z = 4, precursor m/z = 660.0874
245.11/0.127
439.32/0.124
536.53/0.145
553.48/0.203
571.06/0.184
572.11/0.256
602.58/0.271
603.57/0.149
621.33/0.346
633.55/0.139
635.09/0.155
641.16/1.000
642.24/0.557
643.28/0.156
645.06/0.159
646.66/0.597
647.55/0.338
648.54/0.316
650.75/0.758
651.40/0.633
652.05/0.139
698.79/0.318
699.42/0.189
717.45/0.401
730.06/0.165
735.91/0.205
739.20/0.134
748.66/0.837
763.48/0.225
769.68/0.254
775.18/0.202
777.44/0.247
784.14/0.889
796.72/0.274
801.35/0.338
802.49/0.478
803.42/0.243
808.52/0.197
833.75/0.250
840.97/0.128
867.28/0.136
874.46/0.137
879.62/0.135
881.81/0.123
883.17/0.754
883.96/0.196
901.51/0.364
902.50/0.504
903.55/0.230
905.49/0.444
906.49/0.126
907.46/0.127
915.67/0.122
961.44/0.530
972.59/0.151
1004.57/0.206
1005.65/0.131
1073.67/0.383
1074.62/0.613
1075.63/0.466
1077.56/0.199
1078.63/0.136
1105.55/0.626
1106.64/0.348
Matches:
* VDVTGGSTPSAVAVSGFVTKDDTDLAK (prob. 90%)
Elemental formula: C113H185N29O43
Calculated mass: 2636.3181 Da
Matched intensity: 38%
Bonds covered: 9 of 26
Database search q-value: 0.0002
Explained peaks:
m/z 553.48: y10 2+
m/z 572.11: b13 2+
m/z 621.33: b14 2+
m/z 641.16: y19 3+
m/z 698.79: y13 2+
m/z 717.45: b8
m/z 748.66: y14 2+
m/z 777.44: y7
m/z 784.14: y15 2+
m/z 833.75: y16 2+
m/z 867.28: b19 2+
m/z 901.51: b10
m/z 905.49: y8
m/z 906.49: y8 isotope
m/z 961.44: y19 2+
m/z 972.59: b11
m/z 1105.55: y10
m/z 1106.64: y10 isotope

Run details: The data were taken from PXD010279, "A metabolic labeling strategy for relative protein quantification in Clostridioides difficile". This one is from Clostridioides difficile 630. The sample: strain: 630Δerm; material: cells; extract: cytosolic protein fraction; medium: brain heart infusion (BHI) complex medium; time: late exponential phase; internal standard: 15N-labelled cells grown on 15N-CDCM. The digestion used trypsin. MS instrument: LTQ Orbitrap Velos | fragmentation: CID. MS2 resolution: low (0.5 m/z tolerance).